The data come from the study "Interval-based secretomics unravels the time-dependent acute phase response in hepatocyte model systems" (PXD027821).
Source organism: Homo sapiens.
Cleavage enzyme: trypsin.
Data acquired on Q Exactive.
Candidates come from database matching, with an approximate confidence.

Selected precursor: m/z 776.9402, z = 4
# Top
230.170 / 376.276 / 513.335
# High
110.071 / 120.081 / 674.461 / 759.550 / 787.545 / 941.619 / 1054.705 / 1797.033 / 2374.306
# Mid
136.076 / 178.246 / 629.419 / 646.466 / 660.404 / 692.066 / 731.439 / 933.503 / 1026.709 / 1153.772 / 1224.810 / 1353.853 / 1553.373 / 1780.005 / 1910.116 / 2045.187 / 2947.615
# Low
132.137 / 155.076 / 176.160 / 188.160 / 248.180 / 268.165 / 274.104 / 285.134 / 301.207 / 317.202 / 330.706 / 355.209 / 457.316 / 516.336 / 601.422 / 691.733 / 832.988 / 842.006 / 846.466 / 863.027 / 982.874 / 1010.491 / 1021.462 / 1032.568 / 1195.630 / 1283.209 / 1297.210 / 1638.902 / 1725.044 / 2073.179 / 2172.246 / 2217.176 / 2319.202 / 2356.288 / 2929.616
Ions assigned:
m/z 110.07: imm(H)
m/z 120.08: imm(F)
m/z 136.08: imm(Y)
m/z 230.17: whole tag
m/z 268.17: int. LPG
m/z 274.10: int. SDA
m/z 285.13: int. FH
m/z 317.20: b(1)+
m/z 330.71: y(3)++
m/z 376.28: y(1)+
m/z 513.34: y(2)+
m/z 646.47: a(2)+
m/z 660.40: y(3)+
m/z 674.46: b(2)+
m/z 691.73: b(15)+++
m/z 692.07: b(15)+++ M+1
m/z 731.44: y(4)+
m/z 759.55: a(3)+
m/z 787.55: b(3)+
m/z 832.99: b(12)-NH3++
m/z 846.47: y(5)+
m/z 933.50: y(6)+
m/z 941.62: b(5)+
m/z 1026.71: a(6)+
m/z 1032.57: y(7)+
m/z 1054.71: b(6)+
m/z 1153.77: b(7)+
m/z 1195.63: y(8)+
m/z 1224.81: b(8)+
m/z 1353.85: b(9)+
m/z 1780.01: b(13)-NH3+
m/z 1797.03: b(13)+
m/z 1910.12: b(14)+
m/z 2045.19: a(15)+
m/z 2073.18: b(15)+
m/z 2172.25: b(16)+
m/z 2356.29: b(18)-H2O+
m/z 2374.31: b(18)+
Plausible peptides:
1) (+229.16)-SK(+229.16)LPGIVAEGRDDLYVSDAFHK(+229.16), probability 0.99
Calculated mass: 3103.7275 Da
Precursor mass error: +1.4 ppm
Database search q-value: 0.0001
Source protein: Antithrombin-III (SERPINC1, P01008)
Protein's organism: Homo sapiens
Observed mass: 3103.732 Da
Residues whose order the peaks leave open: P4-G5, G10-D13